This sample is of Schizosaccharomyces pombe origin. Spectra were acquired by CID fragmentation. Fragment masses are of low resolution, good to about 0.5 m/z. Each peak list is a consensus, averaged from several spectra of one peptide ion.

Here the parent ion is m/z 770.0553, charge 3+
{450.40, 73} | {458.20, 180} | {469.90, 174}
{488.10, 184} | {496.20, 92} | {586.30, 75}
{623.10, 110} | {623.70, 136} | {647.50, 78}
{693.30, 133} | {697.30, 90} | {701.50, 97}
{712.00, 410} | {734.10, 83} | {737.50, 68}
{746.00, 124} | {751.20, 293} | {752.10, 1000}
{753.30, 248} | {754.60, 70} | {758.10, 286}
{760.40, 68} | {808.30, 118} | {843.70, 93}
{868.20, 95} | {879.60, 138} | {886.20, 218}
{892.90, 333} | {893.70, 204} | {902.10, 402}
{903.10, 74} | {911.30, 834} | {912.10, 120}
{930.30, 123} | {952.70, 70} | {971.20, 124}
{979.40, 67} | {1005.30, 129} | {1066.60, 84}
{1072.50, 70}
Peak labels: y4 at 450.40; b5 at 488.10; b12^2 at 586.30; y7 at 693.30; y15^2 at 712.00; b17^2 at 808.30; b18^2 at 843.70; b19^2 at 879.60; b9 at 886.20; y19-H2O^2 at 902.10; y19^2 at 911.30; b20^2 at 930.30; y10 at 979.40; y21^2 at 1005.30; y11 at 1066.60; b23-H2O^2 at 1072.50
Best candidate: AVESTPSTLPTSASTNAAATTTTK, probable, 90%
PTMs: none
Monoisotopic mass: 2307.1442 Da
From protein: Protein lsd90 (lsd90, A9ZLL8)